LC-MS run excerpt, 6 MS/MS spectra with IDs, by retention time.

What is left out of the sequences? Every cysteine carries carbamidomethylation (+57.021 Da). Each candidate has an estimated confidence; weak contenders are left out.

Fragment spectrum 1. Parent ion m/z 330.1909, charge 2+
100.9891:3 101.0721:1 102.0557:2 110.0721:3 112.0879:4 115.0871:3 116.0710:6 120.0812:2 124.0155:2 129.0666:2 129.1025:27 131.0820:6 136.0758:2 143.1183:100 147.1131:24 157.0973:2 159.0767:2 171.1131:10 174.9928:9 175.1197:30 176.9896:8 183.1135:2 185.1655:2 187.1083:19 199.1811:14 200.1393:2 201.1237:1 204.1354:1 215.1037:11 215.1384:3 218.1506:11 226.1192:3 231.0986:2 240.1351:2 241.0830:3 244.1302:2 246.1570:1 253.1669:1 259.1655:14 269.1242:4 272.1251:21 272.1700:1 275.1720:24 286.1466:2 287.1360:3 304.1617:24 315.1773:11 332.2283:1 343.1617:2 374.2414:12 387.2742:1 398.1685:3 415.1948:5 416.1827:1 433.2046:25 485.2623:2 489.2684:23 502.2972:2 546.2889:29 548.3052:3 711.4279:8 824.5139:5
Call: GIDVGAK, good, 95%
Mods: none
Precursor error: +3.4 ppm
Explained intensity: 46%
Bond coverage: 5 of 6
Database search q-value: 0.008
Fragment assignments:
100.9891 3 n/a
101.0721 1 n/a
102.0557 2 n/a
110.0721 3 n/a
112.0879 4 n/a
115.0871 3 n/a
116.0710 6 n/a
120.0812 2 n/a
124.0155 2 n/a
129.0666 2 n/a
129.1025 27 y1-H2O
131.0820 6 n/a
136.0758 2 n/a
143.1183 100 a2
147.1131 24 y1
157.0973 2 n/a
159.0767 2 n/a
171.1131 10 b2
174.9928 9 n/a
175.1197 30 n/a
176.9896 8 n/a
183.1135 2 n/a
185.1655 2 n/a
187.1083 19 n/a
199.1811 14 n/a
200.1393 2 y2-H2O
201.1237 1 y2-NH3
204.1354 1 n/a
215.1037 11 n/a
215.1384 3 n/a
218.1506 11 y2
226.1192 3 n/a
231.0986 2 n/a
240.1351 2 n/a
241.0830 3 n/a
244.1302 2 n/a
246.1570 1 n/a
253.1669 1 n/a
259.1655 14 n/a
269.1242 4 n/a
272.1251 21 int. DVG
272.1700 1 n/a
275.1720 24 y3
286.1466 2 n/a
287.1360 3 n/a
304.1617 24 n/a
315.1773 11 n/a
332.2283 1 n/a
343.1617 2 int. DVGA
374.2414 12 y4
387.2742 1 n/a
398.1685 3 n/a
415.1948 5 n/a
416.1827 1 n/a
433.2046 25 n/a
485.2623 2 n/a
489.2684 23 y5
502.2972 2 n/a
546.2889 29 n/a
548.3052 3 n/a
711.4279 8 n/a
824.5139 5 n/a

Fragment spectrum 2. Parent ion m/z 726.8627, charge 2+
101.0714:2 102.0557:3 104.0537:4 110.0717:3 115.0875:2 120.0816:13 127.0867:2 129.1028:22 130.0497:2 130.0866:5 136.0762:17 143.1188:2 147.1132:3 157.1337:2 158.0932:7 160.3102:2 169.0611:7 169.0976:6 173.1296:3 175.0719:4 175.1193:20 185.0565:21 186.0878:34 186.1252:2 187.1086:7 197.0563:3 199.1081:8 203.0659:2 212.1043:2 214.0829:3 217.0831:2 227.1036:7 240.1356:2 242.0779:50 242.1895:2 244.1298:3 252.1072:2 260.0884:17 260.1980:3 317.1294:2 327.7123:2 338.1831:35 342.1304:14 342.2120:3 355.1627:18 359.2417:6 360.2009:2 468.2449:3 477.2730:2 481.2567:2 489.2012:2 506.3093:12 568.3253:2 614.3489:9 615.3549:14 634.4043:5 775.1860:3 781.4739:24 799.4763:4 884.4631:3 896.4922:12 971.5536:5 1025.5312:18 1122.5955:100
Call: DSGAPEDFKFALR, firm, 99%
Mods: none
Precursor error: +4.4 ppm
Explained intensity: 59%
Bond coverage: 9 of 12
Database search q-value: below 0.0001
Fragment assignments:
101.0714 2 n/a
102.0557 3 imm(E)
104.0537 4 n/a
110.0717 3 n/a
115.0875 2 n/a
120.0816 13 imm(F)
127.0867 2 n/a
129.1028 22 n/a
130.0497 2 n/a
130.0866 5 n/a
136.0762 17 n/a
143.1188 2 n/a
147.1132 3 n/a
157.1337 2 n/a
158.0932 7 y1-NH3
160.3102 2 n/a
169.0611 7 n/a
169.0976 6 int. AP
173.1296 3 n/a
175.0719 4 a2
175.1193 20 y1
185.0565 21 b2-H2O
186.0878 34 n/a
186.1252 2 n/a
187.1086 7 n/a
197.0563 3 n/a
199.1081 8 int. PE-CO
203.0659 2 b2
212.1043 2 n/a
214.0829 3 n/a
217.0831 2 n/a
227.1036 7 int. PE
240.1356 2 n/a
242.0779 50 b3-H2O
242.1895 2 n/a
244.1298 3 n/a
252.1072 2 n/a
260.0884 17 b3
260.1980 3 n/a
317.1294 2 n/a
327.7123 2 n/a
338.1831 35 n/a
342.1304 14 int. PED
342.2120 3 y3-NH3
355.1627 18 int. GAPE
359.2417 6 y3
360.2009 2 n/a
468.2449 3 n/a
477.2730 2 n/a
481.2567 2 n/a
489.2012 2 int. PEDF
506.3093 12 y4
568.3253 2 n/a
614.3489 9 n/a
615.3549 14 n/a
634.4043 5 y5
775.1860 3 n/a
781.4739 24 y6
799.4763 4 n/a
884.4631 3 n/a
896.4922 12 y7
971.5536 5 n/a
1025.5312 18 n/a
1122.5955 100 y9

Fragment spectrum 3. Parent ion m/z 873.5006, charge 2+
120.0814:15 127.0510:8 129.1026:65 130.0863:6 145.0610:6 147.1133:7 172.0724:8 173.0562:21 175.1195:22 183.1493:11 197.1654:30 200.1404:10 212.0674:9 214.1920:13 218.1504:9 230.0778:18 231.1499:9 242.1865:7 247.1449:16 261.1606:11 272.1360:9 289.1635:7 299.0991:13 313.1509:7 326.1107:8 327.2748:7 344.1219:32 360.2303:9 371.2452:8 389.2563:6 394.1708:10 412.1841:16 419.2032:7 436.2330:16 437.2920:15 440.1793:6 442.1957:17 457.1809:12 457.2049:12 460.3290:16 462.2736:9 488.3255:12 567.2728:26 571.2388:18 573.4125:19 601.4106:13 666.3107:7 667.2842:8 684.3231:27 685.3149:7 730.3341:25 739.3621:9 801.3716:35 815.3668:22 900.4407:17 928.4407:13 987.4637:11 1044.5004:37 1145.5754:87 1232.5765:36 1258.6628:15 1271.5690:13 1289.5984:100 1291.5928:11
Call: KIFVIPTNEELMIAK, firm, 99%
Mods: none
Precursor error: +4.0 ppm
Explained intensity: 29%
Bond coverage: 7 of 14
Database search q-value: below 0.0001
Fragment assignments:
120.0814 15 imm(F)
127.0510 8 n/a
129.1026 65 y1-H2O
130.0863 6 y1-NH3
145.0610 6 n/a
147.1133 7 y1
172.0724 8 n/a
173.0562 21 n/a
175.1195 22 n/a
183.1493 11 n/a
197.1654 30 n/a
200.1404 10 y2-H2O
212.0674 9 n/a
214.1920 13 a2
218.1504 9 y2
230.0778 18 n/a
231.1499 9 n/a
242.1865 7 b2
247.1449 16 n/a
261.1606 11 n/a
272.1360 9 n/a
289.1635 7 n/a
299.0991 13 n/a
313.1509 7 n/a
326.1107 8 n/a
327.2748 7 n/a
344.1219 32 n/a
360.2303 9 n/a
371.2452 8 b3-H2O
389.2563 6 b3
394.1708 10 n/a
412.1841 16 n/a
419.2032 7 n/a
436.2330 16 n/a
437.2920 15 n/a
440.1793 6 n/a
442.1957 17 n/a
457.1809 12 n/a
457.2049 12 n/a
460.3290 16 a4
462.2736 9 y4
488.3255 12 b4
567.2728 26 n/a
571.2388 18 n/a
573.4125 19 a5
601.4106 13 b5
666.3107 7 n/a
667.2842 8 n/a
684.3231 27 n/a
685.3149 7 n/a
730.3341 25 n/a
739.3621 9 n/a
801.3716 35 n/a
815.3668 22 n/a
900.4407 17 n/a
928.4407 13 n/a
987.4637 11 n/a
1044.5004 37 n/a
1145.5754 87 y10
1232.5765 36 n/a
1258.6628 15 y11
1271.5690 13 n/a
1289.5984 100 n/a
1291.5928 11 n/a

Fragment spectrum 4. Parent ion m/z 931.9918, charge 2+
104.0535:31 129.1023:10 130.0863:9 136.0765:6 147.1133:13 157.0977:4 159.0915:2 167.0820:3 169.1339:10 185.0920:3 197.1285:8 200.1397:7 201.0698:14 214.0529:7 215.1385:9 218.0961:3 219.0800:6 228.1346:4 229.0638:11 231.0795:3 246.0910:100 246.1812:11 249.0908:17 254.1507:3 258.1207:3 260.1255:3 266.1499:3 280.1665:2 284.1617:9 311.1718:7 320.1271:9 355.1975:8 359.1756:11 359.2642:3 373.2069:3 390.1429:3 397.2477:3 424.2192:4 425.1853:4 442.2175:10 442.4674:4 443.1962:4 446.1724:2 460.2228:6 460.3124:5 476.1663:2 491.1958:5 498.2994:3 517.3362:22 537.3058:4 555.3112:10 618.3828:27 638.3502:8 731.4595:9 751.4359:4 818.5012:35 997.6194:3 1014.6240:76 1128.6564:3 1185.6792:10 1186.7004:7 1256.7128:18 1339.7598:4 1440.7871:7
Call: MNITM[+15.9949]AGNPVSLTGTLVK, firm, 99%
Mods: oxidation on M5
Precursor error: +2.6 ppm
Explained intensity: 83%
Bond coverage: 15 of 17
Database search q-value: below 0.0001
Fragment assignments:
104.0535 31 imm(M)
129.1023 10 y1-H2O
130.0863 9 y1-NH3
136.0765 6 n/a
147.1133 13 y1
157.0977 4 n/a
159.0915 2 n/a
167.0820 3 n/a
169.1339 10 int. PV-CO
185.0920 3 n/a
197.1285 8 int. PV
200.1397 7 int. NI-CO
201.0698 14 n/a
214.0529 7 n/a
215.1385 9 int. IT
218.0961 3 a2
219.0800 6 int. M[+15.9949]A
228.1346 4 int. NI
229.0638 11 b2-NH3
231.0795 3 int. TM[+15.9949]-H2O
246.0910 100 b2
246.1812 11 y2
249.0908 17 int. TM[+15.9949]
254.1507 3 n/a
258.1207 3 n/a
260.1255 3 int. TGT
266.1499 3 int. PVS-H2O
280.1665 2 n/a
284.1617 9 int. PVS
311.1718 7 int. NPV
320.1271 9 int. TM[+15.9949]A
355.1975 8 n/a
359.1756 11 b3
359.2642 3 y3
373.2069 3 int. LTGT
390.1429 3 int. M[+15.9949]AGN
397.2477 3 int. PVSL
424.2192 4 n/a
425.1853 4 n/a
442.2175 10 b4-H2O
442.4674 4 n/a
443.1962 4 b4-NH3
446.1724 2 n/a
460.2228 6 b4
460.3124 5 y4
476.1663 2 n/a
491.1958 5 n/a
498.2994 3 n/a
517.3362 22 y5
537.3058 4 n/a
555.3112 10 int. PVSLTG
618.3828 27 y6
638.3502 8 n/a
731.4595 9 y7
751.4359 4 n/a
818.5012 35 y8
997.6194 3 n/a
1014.6240 76 y10
1128.6564 3 y11
1185.6792 10 y12
1186.7004 7 n/a
1256.7128 18 y13
1339.7598 4 y14-CH4SO
1440.7871 7 n/a

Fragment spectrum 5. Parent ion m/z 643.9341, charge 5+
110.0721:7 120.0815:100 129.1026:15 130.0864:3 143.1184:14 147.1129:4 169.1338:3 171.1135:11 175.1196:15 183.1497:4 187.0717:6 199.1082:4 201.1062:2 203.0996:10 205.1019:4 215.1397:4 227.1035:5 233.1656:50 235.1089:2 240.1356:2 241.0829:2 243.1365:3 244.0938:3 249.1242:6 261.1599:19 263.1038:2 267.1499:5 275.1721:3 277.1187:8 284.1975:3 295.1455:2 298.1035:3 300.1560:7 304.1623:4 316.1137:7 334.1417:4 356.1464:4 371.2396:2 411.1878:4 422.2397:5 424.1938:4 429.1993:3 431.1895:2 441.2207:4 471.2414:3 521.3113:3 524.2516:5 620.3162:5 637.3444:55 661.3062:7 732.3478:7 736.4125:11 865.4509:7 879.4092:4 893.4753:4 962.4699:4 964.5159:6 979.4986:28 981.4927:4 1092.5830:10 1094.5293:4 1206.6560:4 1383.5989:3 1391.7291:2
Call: LFDGNPMNKKPIPEEEGLELADEKVFGAK, good, 90%
Mods: none
Precursor error: +3.8 ppm
Explained intensity: 44%
Bond coverage: 8 of 28
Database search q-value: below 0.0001
Fragment assignments:
110.0721 7 n/a
120.0815 100 imm(F)
129.1026 15 y1-H2O
130.0864 3 y1-NH3
143.1184 14 n/a
147.1129 4 y1
169.1338 3 n/a
171.1135 11 n/a
175.1196 15 n/a
183.1497 4 n/a
187.0717 6 n/a
199.1082 4 n/a
201.1062 2 n/a
203.0996 10 n/a
205.1019 4 n/a
215.1397 4 n/a
227.1035 5 n/a
233.1656 50 a2
235.1089 2 n/a
240.1356 2 n/a
241.0829 2 n/a
243.1365 3 n/a
244.0938 3 n/a
249.1242 6 n/a
261.1599 19 b2
263.1038 2 n/a
267.1499 5 n/a
275.1721 3 y3
277.1187 8 n/a
284.1975 3 n/a
295.1455 2 n/a
298.1035 3 int. EEG-H2O
300.1560 7 int. EGL
304.1623 4 n/a
316.1137 7 int. EEG
334.1417 4 n/a
356.1464 4 int. PEE
371.2396 2 int. NKK
411.1878 4 n/a
422.2397 5 y4
424.1938 4 n/a
429.1993 3 int. EEGL
431.1895 2 n/a
441.2207 4 n/a
471.2414 3 int. PMNK
521.3113 3 y5
524.2516 5 n/a
620.3162 5 n/a
637.3444 55 n/a
661.3062 7 n/a
732.3478 7 n/a
736.4125 11 n/a
865.4509 7 n/a
879.4092 4 n/a
893.4753 4 y8
962.4699 4 n/a
964.5159 6 y9
979.4986 28 n/a
981.4927 4 n/a
1092.5830 10 n/a
1094.5293 4 n/a
1206.6560 4 y11
1383.5989 3 n/a
1391.7291 2 n/a
Probable co-eluting peptide: IFFEGELINEVPVHER (3+), giving y1 175.1196, y2 304.1623, y3 441.2207, y5 637.3444, y6 736.4125, y7 865.4509, y8 979.4986, y9 1092.5830, y12 1391.7291

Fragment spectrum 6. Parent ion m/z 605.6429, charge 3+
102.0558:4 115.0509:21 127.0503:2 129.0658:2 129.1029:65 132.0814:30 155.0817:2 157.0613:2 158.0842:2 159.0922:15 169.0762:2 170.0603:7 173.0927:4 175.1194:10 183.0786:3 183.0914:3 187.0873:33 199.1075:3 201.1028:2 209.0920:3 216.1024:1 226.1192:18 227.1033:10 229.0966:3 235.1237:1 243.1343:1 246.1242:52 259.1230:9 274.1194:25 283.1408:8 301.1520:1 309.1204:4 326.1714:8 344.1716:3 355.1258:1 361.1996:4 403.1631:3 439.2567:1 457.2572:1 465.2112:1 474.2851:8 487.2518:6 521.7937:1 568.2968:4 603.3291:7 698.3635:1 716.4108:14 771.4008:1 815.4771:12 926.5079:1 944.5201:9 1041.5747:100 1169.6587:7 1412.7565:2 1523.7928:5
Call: SWEAGDKPEVLELWR, firm, 98%
Mods: none
Precursor error: +3.8 ppm
Explained intensity: 58%
Bond coverage: 11 of 14
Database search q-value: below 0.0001
Fragment assignments:
102.0558 4 imm(E)
115.0509 21 n/a
127.0503 2 n/a
129.0658 2 int. AG
129.1029 65 n/a
132.0814 30 n/a
155.0817 2 n/a
157.0613 2 n/a
158.0842 2 n/a
159.0922 15 imm(W)
169.0762 2 n/a
170.0603 7 n/a
173.0927 4 n/a
175.1194 10 y1
183.0786 3 n/a
183.0914 3 n/a
187.0873 33 n/a
199.1075 3 int. PE-CO
201.1028 2 n/a
209.0920 3 int. PE-H2O
216.1024 1 n/a
226.1192 18 n/a
227.1033 10 int. PE
229.0966 3 n/a
235.1237 1 n/a
243.1343 1 int. LE
246.1242 52 a2
259.1230 9 n/a
274.1194 25 b2
283.1408 8 n/a
301.1520 1 int. GDK
309.1204 4 n/a
326.1714 8 int. PEV
344.1716 3 y2-NH3
355.1258 1 n/a
361.1996 4 y2
403.1631 3 b3
439.2567 1 int. PEVL
457.2572 1 y3-NH3
465.2112 1 n/a
474.2851 8 y3
487.2518 6 n/a
521.7937 1 n/a
568.2968 4 int. PEVLE
603.3291 7 y4
698.3635 1 y12-NH3++
716.4108 14 y5
771.4008 1 y13++
815.4771 12 y6
926.5079 1 y7-H2O
944.5201 9 y7
1041.5747 100 y8
1169.6587 7 y9
1412.7565 2 y12
1523.7928 5 y13-H2O

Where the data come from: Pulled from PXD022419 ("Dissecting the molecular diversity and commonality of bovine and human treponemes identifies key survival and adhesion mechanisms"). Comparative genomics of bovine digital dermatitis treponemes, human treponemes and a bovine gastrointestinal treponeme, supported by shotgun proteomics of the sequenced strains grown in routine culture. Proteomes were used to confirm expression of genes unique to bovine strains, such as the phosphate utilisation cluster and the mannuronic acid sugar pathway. Recorded for this sample: material: cell pellet. The proteins were cleaved with trypsin. Spectrometer: Q Exactive.